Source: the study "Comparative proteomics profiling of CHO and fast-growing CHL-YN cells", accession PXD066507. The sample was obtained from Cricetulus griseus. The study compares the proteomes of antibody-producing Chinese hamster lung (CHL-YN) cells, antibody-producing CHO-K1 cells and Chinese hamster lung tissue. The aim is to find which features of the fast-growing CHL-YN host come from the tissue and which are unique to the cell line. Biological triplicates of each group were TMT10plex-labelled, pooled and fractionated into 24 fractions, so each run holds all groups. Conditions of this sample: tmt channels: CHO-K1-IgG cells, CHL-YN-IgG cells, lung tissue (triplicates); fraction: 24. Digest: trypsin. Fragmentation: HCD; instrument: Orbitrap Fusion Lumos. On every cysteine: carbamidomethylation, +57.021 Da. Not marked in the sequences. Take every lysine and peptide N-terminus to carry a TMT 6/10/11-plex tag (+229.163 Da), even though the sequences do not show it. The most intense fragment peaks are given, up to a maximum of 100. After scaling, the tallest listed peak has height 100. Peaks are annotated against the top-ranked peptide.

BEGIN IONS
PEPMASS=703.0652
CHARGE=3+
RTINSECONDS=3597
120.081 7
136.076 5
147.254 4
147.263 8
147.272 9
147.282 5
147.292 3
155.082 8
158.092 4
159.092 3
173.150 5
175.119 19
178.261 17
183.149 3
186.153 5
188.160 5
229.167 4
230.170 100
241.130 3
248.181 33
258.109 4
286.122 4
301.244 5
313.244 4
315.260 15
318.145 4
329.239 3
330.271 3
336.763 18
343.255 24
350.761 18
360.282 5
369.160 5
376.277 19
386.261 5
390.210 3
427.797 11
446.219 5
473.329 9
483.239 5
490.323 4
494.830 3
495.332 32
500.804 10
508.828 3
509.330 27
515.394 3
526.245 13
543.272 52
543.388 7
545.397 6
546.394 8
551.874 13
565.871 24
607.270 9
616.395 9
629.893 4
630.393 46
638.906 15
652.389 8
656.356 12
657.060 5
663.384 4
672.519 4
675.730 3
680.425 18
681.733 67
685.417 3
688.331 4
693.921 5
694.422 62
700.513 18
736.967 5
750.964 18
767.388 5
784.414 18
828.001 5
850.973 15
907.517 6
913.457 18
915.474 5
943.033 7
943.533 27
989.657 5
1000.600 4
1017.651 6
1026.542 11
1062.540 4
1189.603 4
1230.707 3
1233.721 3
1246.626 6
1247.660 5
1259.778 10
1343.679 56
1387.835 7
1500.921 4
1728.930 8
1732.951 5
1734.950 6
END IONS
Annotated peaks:
175.12: y1 +R
607.27: y5
343.26: b1 +L
700.51: b2 +K
350.76: b2++
427.80: b4++ +PG
1017.65: b5 +Y
509.33: b5++
565.87: b6++ +L
1259.78: b7 +E
630.39: b7++
1387.84: b8 +Q
694.42: b8++
1500.92: b9 +L
750.96: b9++
828.00: b11++ +PG
158.09: y1-NH3
446.22: y4-CH4SO
543.27: y5-CH4SO
656.36: y6-CH4SO
784.41: y7-CH4SO
913.46: y8-CH4SO
1026.54: y9-CH4SO
1189.60: y10-CH4SO
1246.63: y11-CH4SO
1343.68: y12-CH4SO
685.42: b8-H2O++
315.26: a1
672.52: a2
989.66: a5
681.73: prec-CH4SO+++
318.15: internal PGY
688.33: internal PGYLEQ
136.08: immonium Y
230.17: intact tag
Candidate: LKPGYLEQLPGM(ox)MR (confidence 50%) or LKPGYLEQLPGMM(ox)R (confidence 45%)
Too few site-determining ions to place the modification firmly.
Observed mass: 2106.174 Da